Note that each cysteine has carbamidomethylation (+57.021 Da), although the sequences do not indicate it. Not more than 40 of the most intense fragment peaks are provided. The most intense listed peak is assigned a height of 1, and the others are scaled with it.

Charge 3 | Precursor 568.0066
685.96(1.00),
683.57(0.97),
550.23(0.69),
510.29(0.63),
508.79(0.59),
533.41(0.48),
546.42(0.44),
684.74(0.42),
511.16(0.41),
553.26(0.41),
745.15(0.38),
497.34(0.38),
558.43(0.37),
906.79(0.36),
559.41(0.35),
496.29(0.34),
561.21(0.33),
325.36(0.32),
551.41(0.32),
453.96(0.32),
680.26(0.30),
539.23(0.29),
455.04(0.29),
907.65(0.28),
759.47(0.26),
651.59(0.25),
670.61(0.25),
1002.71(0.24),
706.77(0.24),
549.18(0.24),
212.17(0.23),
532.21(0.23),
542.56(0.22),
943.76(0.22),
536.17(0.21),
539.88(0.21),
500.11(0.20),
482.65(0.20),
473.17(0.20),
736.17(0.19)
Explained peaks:
453.96 → b7++
497.34 → y12+++
510.29 → b8++
683.57 → y6+
684.74 → y6+ 13C
745.15 → y12++
759.47 → b6+
943.76 → y8+
Best hit: NVNIFK[Carbamyl]FIIPNIVK
Assignment confidence: 15%
Close rivals: [Carbamyl]-NVNIFKFIIPNIVK (10%)
Too few site-determining ions to place the modification firmly.
Neutral mass: 1700.998 Da

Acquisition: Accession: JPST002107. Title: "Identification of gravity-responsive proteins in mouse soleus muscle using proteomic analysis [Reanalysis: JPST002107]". The biological material was derived from Mus musculus. Proteomic study of mouse soleus muscle under altered gravity (spaceflight, hypergravity and hindlimb unloading) to find gravity-responsive proteins linked to muscle and bone loss. Muscles from male C57BL/6J mice were analysed against matched controls, and soluble and insoluble protein fractions appear to have been measured separately. Protease for the digest: trypsin. MS instrument: LTQ Orbitrap Elite. Expect fragment mass errors of up to 0.5 m/z.